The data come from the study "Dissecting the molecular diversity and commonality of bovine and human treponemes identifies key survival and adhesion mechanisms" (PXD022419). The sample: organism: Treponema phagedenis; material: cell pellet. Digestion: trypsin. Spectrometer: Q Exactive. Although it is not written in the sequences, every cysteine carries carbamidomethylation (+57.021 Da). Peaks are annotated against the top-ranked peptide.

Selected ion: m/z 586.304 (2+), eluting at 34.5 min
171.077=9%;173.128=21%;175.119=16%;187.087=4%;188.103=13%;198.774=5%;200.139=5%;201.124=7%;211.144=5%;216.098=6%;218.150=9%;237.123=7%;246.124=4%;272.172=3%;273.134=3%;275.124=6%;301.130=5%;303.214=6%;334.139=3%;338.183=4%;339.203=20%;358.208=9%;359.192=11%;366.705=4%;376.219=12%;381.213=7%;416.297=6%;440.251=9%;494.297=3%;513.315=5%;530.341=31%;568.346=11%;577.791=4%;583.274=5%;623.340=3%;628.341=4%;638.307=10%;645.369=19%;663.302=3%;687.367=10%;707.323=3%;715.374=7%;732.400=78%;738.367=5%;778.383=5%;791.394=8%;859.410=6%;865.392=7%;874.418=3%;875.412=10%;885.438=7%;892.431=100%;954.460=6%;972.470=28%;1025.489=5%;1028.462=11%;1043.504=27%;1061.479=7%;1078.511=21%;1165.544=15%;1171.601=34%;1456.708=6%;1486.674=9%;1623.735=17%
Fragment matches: b2 = 200.139, y2-NH3 = 201.124, y2 = 218.150, y3 = 381.213, y4 = 494.297, p-NH3++ = 577.791, y5 = 623.340, y6 = 738.367, b7 = 791.394, y7 = 885.438, b8 = 954.460, y8 = 972.470, b9 = 1025.489, y9 = 1043.504, p = 1171.601
Proposed peptide: KASFDELYAK
Estimated probability: 99%
Modified residues: none; Calculated mass: 1170.5921 Da; Intensity explained: 21%; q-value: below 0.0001; Source protein: Imidazolonepropionase (hutI, A0A0B7H2H9); Residues: 122-131; Observed mass: 1170.593 Da; Order not shown by the fragments: none